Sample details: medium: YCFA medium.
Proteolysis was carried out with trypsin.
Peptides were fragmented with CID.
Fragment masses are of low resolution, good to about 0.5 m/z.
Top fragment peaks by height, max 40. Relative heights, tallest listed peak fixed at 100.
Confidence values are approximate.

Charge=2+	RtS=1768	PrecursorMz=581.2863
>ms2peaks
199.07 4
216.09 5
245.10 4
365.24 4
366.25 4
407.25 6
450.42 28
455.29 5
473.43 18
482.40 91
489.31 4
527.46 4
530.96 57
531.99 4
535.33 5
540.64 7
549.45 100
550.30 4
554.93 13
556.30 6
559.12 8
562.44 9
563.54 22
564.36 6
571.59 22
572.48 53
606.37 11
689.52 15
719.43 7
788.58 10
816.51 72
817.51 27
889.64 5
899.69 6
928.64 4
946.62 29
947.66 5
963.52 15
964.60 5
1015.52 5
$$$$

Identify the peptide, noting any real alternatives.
{"TPM[+15.9949]PIAQMEK": "99%"}

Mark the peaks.
m/z 199.07: b_2+
m/z 407.25: y_3+
m/z 473.43: y_8-H2O++
m/z 482.40: y_8++
m/z 530.96: y_9++
m/z 535.33: y_4+
m/z 556.30: b_5+
m/z 572.48: precursor-H2O++
m/z 606.37: y_5+
m/z 719.43: y_6+
m/z 816.51: y_7+
m/z 817.51: y_7+ isotope
m/z 963.52: y_8+
m/z 964.60: y_8+ isotope
m/z 1015.52: b_9+

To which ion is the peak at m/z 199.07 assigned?
mz=199.07; ion=b_2+; description=the first 2 residues (TP), charge 1+

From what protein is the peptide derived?
Pyruvate, phosphate dikinase (SAMN02745229_00955, A0A1M5W8Z3, Butyrivibrio fibrisolvens), residues 290 to 299; it is shared, with other genes numbering 1.

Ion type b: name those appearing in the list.
b2, b5 and b9.

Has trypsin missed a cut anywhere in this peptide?
No missed sites.